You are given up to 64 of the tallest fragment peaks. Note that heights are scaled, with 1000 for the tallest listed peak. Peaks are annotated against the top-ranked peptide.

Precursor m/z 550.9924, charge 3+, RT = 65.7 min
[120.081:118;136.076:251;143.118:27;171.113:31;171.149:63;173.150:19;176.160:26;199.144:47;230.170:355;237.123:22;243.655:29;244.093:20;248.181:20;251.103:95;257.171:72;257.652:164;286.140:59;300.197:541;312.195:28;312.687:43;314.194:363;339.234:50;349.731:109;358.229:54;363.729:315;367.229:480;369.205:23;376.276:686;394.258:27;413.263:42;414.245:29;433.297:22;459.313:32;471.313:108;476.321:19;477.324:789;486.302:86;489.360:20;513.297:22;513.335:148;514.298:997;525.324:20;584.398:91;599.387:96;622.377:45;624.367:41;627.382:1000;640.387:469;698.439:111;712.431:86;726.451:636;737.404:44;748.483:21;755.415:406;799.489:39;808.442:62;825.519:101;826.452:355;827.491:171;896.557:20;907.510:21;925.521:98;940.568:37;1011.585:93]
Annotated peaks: immonium F (120.081) | immonium Y (136.076) | int VA-CO (143.118) | int VA (171.113) | int VV-CO (171.149) | int VV (199.144) | cleaved tag (230.170) | b2^2 (257.652) | int VAD (286.140) | b3^2 (314.194) | a1 (339.234) | b4^2 (363.729) | b1 (367.229) | y4-H2O^2 (369.205) | y1 (376.276) | b5^2 (413.263) | y2-H2O (459.313) | y2 (477.324) | a2 (486.302) | b2 (514.298) | a3 (599.387) | y3-H2O (622.377) | b3 (627.382) | y3 (640.387) | b4 (726.451) | y4-H2O (737.404) | y4 (755.415) | y5-H2O (808.442) | b5 (825.519) | y5 (826.452) | b6 (896.557) | y6-H2O (907.510) | y6 (925.521) | b7 (1011.585)
Plausible peptides:
1. (+229.16)-HFIVVADYTK(+229.16) [99%]
Modified residues: a TMT 6/10/11-plex tag on the N-terminus and a TMT 6/10/11-plex tag on K10; Precursor mass error: +0.4 ppm; Cleavages seen: 9 of 9; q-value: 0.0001; Neutral mass: 1649.955 Da

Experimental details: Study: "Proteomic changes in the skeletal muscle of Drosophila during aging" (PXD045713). Sample from Drosophila melanogaster. The sample: run type: fraction series; strain: w1118; material: thorax (skeletal muscle), male; mixed conditions: age 1 week and 8 weeks; fraction: 6. Digestion protease: trypsin. Instrument: Orbitrap Fusion (fragmentation by HCD).